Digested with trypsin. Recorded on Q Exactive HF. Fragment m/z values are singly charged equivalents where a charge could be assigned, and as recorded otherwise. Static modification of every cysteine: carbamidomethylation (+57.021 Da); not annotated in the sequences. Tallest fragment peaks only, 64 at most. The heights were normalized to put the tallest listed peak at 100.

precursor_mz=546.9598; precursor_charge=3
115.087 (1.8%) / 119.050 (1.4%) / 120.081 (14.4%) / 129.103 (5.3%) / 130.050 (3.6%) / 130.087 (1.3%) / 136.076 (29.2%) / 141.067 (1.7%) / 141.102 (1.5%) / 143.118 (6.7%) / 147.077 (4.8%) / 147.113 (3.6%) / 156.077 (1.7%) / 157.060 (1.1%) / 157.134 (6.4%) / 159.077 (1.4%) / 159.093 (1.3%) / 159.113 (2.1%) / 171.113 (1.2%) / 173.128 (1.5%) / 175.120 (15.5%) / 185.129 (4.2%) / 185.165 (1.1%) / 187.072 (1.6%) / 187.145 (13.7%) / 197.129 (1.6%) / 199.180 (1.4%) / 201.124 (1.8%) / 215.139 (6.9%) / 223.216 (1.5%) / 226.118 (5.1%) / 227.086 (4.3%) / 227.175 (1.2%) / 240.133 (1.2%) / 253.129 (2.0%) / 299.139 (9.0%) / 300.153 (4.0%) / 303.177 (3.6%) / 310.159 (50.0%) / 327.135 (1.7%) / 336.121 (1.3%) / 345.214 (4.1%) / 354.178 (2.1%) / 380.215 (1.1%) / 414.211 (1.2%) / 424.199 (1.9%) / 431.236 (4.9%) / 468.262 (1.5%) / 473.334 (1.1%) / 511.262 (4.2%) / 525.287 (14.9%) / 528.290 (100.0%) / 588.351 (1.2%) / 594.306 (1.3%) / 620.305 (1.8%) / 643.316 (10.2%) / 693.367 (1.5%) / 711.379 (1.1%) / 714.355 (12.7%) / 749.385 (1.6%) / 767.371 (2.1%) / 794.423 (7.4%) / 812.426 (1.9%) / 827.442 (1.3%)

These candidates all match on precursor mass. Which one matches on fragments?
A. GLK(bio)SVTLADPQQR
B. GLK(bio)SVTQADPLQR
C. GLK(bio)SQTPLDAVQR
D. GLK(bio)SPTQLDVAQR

The answer is A. b and y ions that find a matching peak: 11 for A, 7 for B, 4 for C and 4 for D.

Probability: 0.90
Fragment assignments:
m/z 528.290: y4+
m/z 175.120: y1+
m/z 525.287: b3+
m/z 187.145: int TL-CO
m/z 714.355: y6+
m/z 643.316: y5+
m/z 794.423: b6-H2O+
m/z 215.139: int TL
m/z 143.118: a2+
m/z 157.134: int LA-CO
m/z 226.118: int PQ
m/z 431.236: y3+
m/z 511.262: y4-NH3+
m/z 185.129: int LA
m/z 303.177: y2+
m/z 354.178: int PQQ
m/z 812.426: b6+
m/z 201.124: int VT
m/z 197.129: int TL-H2O
m/z 187.072: int AD
m/z 468.262: int LK(bio)
m/z 693.367: b5-H2O+
m/z 173.128: int VT-CO
m/z 159.077: int AD-CO
m/z 827.442: y7+
m/z 594.306: b4-H2O+
m/z 171.113: b2+
m/z 414.211: y3-NH3+
m/z 711.379: b5+